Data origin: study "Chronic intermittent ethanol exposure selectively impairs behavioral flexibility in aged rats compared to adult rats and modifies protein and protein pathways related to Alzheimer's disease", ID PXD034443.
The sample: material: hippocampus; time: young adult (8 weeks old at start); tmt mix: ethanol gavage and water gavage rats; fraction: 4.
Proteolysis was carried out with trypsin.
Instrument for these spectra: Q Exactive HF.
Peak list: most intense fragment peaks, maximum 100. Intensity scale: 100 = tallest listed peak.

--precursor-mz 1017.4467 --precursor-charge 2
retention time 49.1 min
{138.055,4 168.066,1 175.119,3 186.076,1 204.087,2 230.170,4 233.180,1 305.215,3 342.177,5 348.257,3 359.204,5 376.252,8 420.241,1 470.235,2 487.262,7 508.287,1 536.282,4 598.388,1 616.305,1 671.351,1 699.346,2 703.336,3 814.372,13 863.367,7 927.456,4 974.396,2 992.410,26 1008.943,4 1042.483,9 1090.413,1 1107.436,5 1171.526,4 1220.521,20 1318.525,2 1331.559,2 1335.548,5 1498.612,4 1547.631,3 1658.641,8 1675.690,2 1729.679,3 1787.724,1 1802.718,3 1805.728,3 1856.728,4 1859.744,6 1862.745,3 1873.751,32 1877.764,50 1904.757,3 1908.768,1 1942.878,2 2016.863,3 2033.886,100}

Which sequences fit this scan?
(+304.21)-AC(+57.02)YDIDEC(+57.02)SEQPSR, near certain, 99%

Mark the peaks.
m/z 175.119: y(1)
m/z 305.215: whole tag
m/z 342.177: y(3)-NH3
m/z 348.257: a(1)
m/z 359.204: y(3)
m/z 376.252: b(1)
m/z 470.235: y(4)-NH3
m/z 487.262: y(4)
m/z 508.287: a(2)
m/z 536.282: b(2)
m/z 616.305: y(5)
m/z 671.351: a(3)
m/z 699.346: b(3)
m/z 703.336: y(6)
m/z 814.372: b(4)
m/z 863.367: y(7)
m/z 927.456: b(5)
m/z 974.396: y(8)-H2O
m/z 992.410: y(8)
m/z 1008.943: parent-NH3²⁺
m/z 1042.483: b(6)
m/z 1090.413: y(9)-NH3
m/z 1107.436: y(9)
m/z 1171.526: b(7)
m/z 1220.521: y(10)
m/z 1318.525: y(11)-NH3
m/z 1331.559: b(8)
m/z 1335.548: y(11)
m/z 1498.612: y(12)
m/z 1547.631: b(10)
m/z 1658.641: y(13)
m/z 1675.690: b(11)
m/z 2033.886: parent

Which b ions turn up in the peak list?
b1, b2, b3, b4, b5, b6, b7, b8, b10 and b11.

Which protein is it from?
Nidogen 1 (Nid1, F1LM84), residues 706 to 719.

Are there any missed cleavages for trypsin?
The peptide contains none.

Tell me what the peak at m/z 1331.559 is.
m/z 1331.559: b(8), the first 8 residues (ACYDIDEC), charge 1+.